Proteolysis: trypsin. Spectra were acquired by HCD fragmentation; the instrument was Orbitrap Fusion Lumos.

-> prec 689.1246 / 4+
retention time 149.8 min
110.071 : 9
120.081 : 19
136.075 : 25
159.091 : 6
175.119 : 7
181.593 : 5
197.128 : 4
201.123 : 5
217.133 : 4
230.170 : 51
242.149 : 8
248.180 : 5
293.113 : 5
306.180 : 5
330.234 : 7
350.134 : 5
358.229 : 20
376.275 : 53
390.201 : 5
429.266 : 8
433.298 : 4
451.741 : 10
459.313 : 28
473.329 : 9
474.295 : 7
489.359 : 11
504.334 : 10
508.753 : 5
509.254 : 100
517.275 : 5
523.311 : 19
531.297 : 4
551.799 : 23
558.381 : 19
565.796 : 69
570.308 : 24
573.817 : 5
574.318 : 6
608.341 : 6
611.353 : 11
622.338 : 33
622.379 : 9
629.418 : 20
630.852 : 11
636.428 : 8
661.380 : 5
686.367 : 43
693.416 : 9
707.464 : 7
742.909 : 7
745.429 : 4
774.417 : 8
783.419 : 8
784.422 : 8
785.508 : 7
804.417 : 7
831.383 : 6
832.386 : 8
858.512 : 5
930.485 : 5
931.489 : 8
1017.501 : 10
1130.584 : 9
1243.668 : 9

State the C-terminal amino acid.
That is lysine (K).

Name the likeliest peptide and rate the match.
#1 (+229.16)-MLHYQDLLQLQYEGVAVM(+15.99)K(+229.16)	99%

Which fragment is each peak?
110.071,imm(H)
136.075,imm(Y)
230.170,tag ion
242.149,internal-LQ
293.113,internal-YE
306.180,b3++
350.134,internal-YEG
376.275,y1
451.741,b5++
459.313,y2-CH4SO
474.295,b2
509.254,b6++
523.311,y2
558.381,y3-CH4SO
565.796,b7++
611.353,b3
622.338,b8++
622.379,y3
629.418,y4-CH4SO
686.367,b9++
693.416,y4
742.909,b10++
774.417,b4
785.508,y6-CH4SO
1017.501,b6
1130.584,b7
1243.668,b8